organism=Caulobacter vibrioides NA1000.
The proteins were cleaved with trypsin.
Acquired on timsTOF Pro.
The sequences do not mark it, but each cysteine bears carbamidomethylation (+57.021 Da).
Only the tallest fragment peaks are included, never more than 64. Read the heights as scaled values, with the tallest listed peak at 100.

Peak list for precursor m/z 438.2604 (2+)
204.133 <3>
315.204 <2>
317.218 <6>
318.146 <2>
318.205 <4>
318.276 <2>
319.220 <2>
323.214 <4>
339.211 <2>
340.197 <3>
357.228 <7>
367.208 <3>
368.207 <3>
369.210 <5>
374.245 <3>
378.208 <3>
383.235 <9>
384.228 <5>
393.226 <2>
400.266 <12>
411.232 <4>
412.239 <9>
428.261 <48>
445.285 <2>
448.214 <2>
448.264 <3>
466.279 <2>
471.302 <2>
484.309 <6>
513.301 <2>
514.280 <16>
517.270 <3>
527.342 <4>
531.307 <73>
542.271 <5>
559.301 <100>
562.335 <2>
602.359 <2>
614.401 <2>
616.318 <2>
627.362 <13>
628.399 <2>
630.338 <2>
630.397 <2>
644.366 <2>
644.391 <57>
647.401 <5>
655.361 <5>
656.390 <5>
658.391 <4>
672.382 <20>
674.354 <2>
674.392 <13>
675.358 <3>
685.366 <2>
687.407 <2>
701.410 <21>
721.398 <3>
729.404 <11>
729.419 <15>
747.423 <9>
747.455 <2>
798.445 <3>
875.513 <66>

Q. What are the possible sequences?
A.
  RVTAMLGK, probability 99%

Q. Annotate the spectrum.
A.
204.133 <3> y2+
315.204 <2> ?
317.218 <6> y3+
318.146 <2> ?
318.205 <4> ?
318.276 <2> ?
319.220 <2> ?
323.214 <4> ?
339.211 <2> b3-H2O+
340.197 <3> b3-NH3+
357.228 <7> b3+
367.208 <3> ?
368.207 <3> ?
369.210 <5> ?
374.245 <3> ?
378.208 <3> ?
383.235 <9> ?
384.228 <5> ?
393.226 <2> ?
400.266 <12> a4+
411.232 <4> b4-NH3+
412.239 <9> ?
428.261 <48> b4+
445.285 <2> ?
448.214 <2> ?
448.264 <3> y4+
466.279 <2> ?
471.302 <2> ?
484.309 <6> ?
513.301 <2> ?
514.280 <16> ?
517.270 <3> ?
527.342 <4> ?
531.307 <73> a5+
542.271 <5> b5-NH3+
559.301 <100> b5+
562.335 <2> ?
602.359 <2> ?
614.401 <2> ?
616.318 <2> ?
627.362 <13> ?
628.399 <2> ?
630.338 <2> ?
630.397 <2> ?
644.366 <2> ?
644.391 <57> a6+
647.401 <5> ?
655.361 <5> b6-NH3+
656.390 <5> ?
658.391 <4> ?
672.382 <20> b6+
674.354 <2> ?
674.392 <13> ?
675.358 <3> ?
685.366 <2> ?
687.407 <2> ?
701.410 <21> y7-H2O+
721.398 <3> ?
729.404 <11> b7+
729.419 <15> ?
747.423 <9> ?
747.455 <2> ?
798.445 <3> ?
875.513 <66> p+

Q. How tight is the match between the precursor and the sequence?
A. The m/z should be 438.2602 in theory, so the error is +0.4 ppm.

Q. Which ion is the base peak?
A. The peak at m/z 559.301 is b5+: the first 5 residues (RVTAM), charge 1+.